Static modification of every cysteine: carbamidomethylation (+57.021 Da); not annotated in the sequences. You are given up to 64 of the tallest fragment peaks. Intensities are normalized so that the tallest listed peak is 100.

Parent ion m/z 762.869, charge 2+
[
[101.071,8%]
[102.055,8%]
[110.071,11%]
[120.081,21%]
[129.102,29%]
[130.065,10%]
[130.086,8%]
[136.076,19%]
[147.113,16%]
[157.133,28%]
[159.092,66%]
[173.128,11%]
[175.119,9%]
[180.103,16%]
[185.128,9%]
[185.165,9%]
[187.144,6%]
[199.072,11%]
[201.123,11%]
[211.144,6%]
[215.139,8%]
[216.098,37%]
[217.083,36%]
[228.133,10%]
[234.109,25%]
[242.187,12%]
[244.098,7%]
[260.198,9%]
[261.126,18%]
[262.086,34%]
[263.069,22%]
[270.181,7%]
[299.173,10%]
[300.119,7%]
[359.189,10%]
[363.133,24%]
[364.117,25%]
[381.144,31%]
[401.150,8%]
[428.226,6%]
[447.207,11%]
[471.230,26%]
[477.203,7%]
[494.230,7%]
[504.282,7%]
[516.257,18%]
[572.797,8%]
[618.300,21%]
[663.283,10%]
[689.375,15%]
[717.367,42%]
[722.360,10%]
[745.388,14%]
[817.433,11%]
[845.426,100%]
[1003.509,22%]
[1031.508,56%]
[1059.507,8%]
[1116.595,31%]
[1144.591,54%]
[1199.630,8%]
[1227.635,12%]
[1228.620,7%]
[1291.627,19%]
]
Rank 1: RAQDFVQWLM(+15.99)NT (confidence 99%)
Calculated mass: 1523.7191 Da | Explained intensity: 70% | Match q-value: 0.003 | Peptide ends: one end was not made by the enzyme | Order taken from the database: R1-D4, N11-T12
Labelled peaks:
101.071: immonium Q
102.055: y1-H2O
120.081: immonium F
159.092: immonium W
216.098: y2-H2O
217.083: y2-NH3
228.133: internal VQ
234.109: y2
261.126: internal LM(+15.99)
262.086: internal M(+15.99)N
359.189: b6 2+
363.133: y3-H2O
364.117: y3-NH3
381.144: y3
428.226: internal QWL
447.207: internal WLM(+15.99)
471.230: b4
477.203: y4-NH3
494.230: y4
516.257: b8 2+
572.797: b9 2+
618.300: b5
663.283: y5-NH3
689.375: a6
717.367: b6
817.433: a7
845.426: b7
1003.509: a8
1031.508: b8
1116.595: a9
1144.591: b9
1227.635: b10-CH4SO
1291.627: b10

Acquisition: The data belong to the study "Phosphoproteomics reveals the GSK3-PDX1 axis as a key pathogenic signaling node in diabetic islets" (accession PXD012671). The study's record names Homo sapiens and Mus musculus. The sample: material: pancreatic islets. The digesting enzyme was trypsin. Setup: Q Exactive, HCD.